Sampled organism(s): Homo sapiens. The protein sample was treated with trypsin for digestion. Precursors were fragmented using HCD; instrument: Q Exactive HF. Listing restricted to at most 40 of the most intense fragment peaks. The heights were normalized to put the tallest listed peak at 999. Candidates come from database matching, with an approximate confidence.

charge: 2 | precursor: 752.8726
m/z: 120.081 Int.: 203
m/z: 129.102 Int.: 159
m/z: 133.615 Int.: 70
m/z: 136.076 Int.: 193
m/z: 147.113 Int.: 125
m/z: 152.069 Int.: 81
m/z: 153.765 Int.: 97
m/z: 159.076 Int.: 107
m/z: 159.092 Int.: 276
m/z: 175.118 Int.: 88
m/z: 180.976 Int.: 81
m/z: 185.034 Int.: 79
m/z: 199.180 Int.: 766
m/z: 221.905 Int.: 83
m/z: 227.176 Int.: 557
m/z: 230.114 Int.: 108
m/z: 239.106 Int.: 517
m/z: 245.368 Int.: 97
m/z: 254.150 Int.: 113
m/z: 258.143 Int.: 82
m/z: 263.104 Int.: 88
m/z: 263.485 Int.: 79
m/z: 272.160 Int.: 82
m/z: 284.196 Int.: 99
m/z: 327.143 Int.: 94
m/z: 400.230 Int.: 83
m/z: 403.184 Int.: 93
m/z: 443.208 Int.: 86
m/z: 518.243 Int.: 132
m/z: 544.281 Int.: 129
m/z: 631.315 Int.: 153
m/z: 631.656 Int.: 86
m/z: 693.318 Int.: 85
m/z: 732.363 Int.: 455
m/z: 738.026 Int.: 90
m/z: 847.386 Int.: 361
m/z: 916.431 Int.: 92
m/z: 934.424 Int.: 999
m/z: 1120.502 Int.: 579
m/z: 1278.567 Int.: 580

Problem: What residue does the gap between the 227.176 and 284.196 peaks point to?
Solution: The residue mass of glycine (G) is 57.021, which matches the gap of 57.020.

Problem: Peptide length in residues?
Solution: Length: 15 residues.

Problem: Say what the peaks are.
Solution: 159.076 (GT internal) | 159.092 (imm(W)) | 175.118 (y1) | 199.180 (a2) | 227.176 (b2) | 254.150 (LGT-H2O internal) | 272.160 (LGT internal) | 284.196 (b3) | 400.230 (y4) | 544.281 (y6) | 631.315 (y7) | 732.363 (y8) | 847.386 (y9) | 934.424 (y10) | 1120.502 (y11) | 1278.567 (y13)

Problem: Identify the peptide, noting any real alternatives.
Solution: LLGTWSDTSSGGPAR
Match confidence: almost certain, 99%

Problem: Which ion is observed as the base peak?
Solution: At m/z 934.424 the ion is y10, which denotes the last 10 residues (SDTSSGGPAR), charge 1+.

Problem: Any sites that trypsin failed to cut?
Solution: No missed cleavages.

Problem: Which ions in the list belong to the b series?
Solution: b2 and b3.